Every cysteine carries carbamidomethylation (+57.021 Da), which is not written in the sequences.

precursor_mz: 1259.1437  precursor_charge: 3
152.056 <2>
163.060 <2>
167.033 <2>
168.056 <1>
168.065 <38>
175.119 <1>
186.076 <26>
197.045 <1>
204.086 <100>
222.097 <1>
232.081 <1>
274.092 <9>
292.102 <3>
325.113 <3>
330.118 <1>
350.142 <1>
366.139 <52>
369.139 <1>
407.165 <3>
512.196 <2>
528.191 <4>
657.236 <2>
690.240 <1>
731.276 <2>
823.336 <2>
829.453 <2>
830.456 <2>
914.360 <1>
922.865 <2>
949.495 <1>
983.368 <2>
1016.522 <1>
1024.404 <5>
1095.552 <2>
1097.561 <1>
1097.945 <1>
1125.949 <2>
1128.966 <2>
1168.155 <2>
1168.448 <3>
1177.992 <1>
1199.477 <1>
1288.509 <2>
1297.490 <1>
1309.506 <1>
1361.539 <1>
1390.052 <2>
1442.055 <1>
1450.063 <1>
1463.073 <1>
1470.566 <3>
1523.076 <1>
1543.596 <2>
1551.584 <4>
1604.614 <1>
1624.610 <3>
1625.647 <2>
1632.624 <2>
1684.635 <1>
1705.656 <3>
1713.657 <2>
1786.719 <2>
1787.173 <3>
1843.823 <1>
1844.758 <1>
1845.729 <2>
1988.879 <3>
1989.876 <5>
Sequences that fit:
1. FANNTEGQCGTCTNDR with an N-glycan of about 1931 Da, composition not settled, 0.90
Measured neutral mass: 3774.409 Da
Fragment assignments:
- y1, 175.119
- y7, 823.336
- y8, 983.368
- y10, 1168.448
- y11, 1297.490
- HexNAc-2H2O oxonium, 168.065
- HexNAc-H2O oxonium, 186.076
- HexNAc oxonium, 204.086
- HexHexNAc oxonium, 366.139
- HexHexNAcFuc oxonium, 512.196
- Hex2HexNAc oxonium, 528.191
- Y0++, 922.865
- Y1++, 1024.404
- Y2++, 1125.949

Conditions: Proteins were proteolysed with trypsin. Fragmented by HCD.